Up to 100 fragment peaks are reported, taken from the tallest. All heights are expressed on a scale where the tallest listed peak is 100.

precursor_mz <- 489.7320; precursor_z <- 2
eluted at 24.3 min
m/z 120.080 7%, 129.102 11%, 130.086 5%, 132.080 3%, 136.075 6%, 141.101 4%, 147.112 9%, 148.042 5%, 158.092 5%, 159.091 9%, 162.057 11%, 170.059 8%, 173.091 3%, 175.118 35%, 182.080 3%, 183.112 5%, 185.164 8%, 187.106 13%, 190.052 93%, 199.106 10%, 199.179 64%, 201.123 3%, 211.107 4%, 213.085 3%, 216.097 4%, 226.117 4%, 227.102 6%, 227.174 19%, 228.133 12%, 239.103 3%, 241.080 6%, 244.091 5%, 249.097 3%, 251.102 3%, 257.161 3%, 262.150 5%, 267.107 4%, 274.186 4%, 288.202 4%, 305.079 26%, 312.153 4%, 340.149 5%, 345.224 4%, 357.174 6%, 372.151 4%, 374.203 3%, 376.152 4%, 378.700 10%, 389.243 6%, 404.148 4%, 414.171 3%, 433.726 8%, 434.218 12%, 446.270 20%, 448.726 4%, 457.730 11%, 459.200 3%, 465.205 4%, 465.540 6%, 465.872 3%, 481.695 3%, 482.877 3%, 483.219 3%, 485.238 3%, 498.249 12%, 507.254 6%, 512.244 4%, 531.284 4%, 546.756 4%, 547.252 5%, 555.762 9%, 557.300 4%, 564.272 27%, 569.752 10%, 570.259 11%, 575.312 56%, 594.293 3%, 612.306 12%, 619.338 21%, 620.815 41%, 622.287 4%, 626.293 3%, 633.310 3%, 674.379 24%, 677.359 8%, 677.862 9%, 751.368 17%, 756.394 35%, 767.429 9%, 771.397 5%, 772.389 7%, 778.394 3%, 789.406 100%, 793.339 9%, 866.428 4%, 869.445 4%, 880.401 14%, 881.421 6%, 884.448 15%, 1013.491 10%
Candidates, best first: {"(ac)-M(ox)DVETAVR": "confident"}
Modified residues: acetylation on the N-terminus and oxidation on M1
Molecular formula: C39H67N11O16S
Monoisotopic mass: 977.4488 Da
Mass error: +0.7 ppm
Matched intensity: 39%
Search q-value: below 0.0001
Source protein: Ubiquitin carboxyl-terminal hydrolase (usp-5, A0A8D9I6U5)
Location: 1-8
Protein's organism: Caenorhabditis elegans
Precursor neutral mass: 977.449 Da
Order taken from the database: none
Peak labels: 175.118 [y1 +R]; 274.186 [y2 +V]; 345.224 [y3 +A]; 446.270 [y4 +T]; 575.312 [y5 +E]; 674.379 [y6 +V]; 789.406 [y7 +D]; 190.052 [b1 +(ac)-M(ox)]; 305.079 [b2 +D]; 404.148 [b3 +V]; 158.092 [y1-NH3]; 257.161 [y2-NH3]; 557.300 [y5-H2O]; 771.397 [y7-H2O]; 241.080 [b2-CH4SO]; 340.149 [b3-CH4SO]; 162.057 [a1]; 376.152 [a3]; 457.730 [precursor-CH4SO(2+)]

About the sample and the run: The material is from Caenorhabditis elegans. Sample details: material: embryos; treatment: heat stress (26 °C); extract: GFP-Trap immunoprecipitation. Peptides were produced with trypsin as the protease. MS2 spectra: HCD, acquired on Orbitrap Exploris 480.